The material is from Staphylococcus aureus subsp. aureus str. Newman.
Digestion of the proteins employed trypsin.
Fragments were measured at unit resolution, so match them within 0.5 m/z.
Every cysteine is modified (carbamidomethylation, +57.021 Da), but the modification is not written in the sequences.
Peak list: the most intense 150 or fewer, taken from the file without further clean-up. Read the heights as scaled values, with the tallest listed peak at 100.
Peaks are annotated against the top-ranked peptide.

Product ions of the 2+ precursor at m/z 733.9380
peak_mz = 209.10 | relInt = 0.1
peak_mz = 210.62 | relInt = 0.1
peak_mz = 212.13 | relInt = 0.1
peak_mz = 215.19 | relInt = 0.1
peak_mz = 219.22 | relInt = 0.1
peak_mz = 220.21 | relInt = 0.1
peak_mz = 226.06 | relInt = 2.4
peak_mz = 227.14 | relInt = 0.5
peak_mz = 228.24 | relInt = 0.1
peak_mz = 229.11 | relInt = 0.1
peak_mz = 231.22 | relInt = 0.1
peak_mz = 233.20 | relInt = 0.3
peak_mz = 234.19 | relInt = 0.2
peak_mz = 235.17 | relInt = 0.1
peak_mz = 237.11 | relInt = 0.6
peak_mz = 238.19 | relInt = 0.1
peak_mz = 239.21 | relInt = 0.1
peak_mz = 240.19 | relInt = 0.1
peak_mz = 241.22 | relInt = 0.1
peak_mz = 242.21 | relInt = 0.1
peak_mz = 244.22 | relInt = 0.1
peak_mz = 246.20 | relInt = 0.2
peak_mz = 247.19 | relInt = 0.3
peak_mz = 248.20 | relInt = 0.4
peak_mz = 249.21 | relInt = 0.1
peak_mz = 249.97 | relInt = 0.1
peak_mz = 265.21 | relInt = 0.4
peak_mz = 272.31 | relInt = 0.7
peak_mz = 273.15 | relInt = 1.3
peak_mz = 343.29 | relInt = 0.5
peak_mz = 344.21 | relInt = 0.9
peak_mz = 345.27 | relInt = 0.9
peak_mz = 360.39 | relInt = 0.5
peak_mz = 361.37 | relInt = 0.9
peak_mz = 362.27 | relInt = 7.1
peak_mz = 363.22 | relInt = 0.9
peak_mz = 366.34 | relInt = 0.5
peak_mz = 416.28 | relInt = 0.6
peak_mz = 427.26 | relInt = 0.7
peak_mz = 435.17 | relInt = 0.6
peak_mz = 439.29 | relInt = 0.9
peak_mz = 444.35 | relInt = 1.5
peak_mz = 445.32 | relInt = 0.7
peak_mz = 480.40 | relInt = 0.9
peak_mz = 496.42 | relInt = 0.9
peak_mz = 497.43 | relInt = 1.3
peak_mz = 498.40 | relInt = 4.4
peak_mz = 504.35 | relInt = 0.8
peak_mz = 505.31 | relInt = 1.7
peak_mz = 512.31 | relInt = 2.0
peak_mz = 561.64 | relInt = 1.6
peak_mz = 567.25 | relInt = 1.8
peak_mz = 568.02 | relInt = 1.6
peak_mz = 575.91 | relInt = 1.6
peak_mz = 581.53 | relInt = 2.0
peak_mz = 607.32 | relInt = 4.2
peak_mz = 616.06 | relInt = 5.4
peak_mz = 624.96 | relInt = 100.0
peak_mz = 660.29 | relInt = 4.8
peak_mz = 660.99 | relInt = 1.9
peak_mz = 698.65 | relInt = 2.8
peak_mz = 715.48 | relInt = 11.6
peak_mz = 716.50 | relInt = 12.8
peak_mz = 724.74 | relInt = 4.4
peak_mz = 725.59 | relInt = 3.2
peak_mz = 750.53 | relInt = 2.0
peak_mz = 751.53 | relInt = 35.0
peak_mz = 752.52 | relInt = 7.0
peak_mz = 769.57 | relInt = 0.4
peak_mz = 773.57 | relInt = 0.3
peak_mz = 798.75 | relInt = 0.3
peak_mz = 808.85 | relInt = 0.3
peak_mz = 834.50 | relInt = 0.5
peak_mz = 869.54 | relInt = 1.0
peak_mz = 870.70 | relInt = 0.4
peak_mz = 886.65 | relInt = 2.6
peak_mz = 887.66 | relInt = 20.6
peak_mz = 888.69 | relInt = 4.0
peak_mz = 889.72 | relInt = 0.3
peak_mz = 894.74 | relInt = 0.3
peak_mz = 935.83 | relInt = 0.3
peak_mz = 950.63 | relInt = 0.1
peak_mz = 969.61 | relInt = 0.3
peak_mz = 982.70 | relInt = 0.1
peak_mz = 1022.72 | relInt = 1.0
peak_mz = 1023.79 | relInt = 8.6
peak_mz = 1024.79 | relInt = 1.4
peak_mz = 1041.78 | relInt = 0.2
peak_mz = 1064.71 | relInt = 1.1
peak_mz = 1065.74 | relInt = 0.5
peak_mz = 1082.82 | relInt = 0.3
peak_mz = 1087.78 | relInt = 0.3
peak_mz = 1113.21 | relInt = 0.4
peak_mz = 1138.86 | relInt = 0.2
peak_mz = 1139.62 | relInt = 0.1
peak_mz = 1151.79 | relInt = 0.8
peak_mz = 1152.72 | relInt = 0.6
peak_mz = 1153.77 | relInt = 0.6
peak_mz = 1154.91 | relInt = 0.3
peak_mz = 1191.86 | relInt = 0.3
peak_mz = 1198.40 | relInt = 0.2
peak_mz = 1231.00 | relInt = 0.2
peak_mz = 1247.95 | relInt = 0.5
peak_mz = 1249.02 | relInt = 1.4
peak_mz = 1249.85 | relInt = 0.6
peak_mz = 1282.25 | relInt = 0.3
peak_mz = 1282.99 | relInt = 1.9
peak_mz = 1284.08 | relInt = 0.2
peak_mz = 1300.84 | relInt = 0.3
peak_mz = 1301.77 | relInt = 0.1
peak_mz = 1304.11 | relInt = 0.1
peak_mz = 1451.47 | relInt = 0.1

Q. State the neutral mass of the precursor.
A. Using (m/z − 1.00728) × 2, the mass is 1465.861 Da.

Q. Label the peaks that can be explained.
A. y10-18^2 (616.06); y10^2 (624.96); b6-18 (698.65); b6 (716.50); y6 (751.53); y6 iso1 (752.52); y7 (887.66); y7 iso1 (888.69); y8 (1023.79); y8 iso1 (1024.79)

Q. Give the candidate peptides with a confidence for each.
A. FAPQK[Label:13C(6)15N(2)]K[Label:13C(6)15N(2)]PVQIER[Label:13C(6)15N(4)], probability 0.99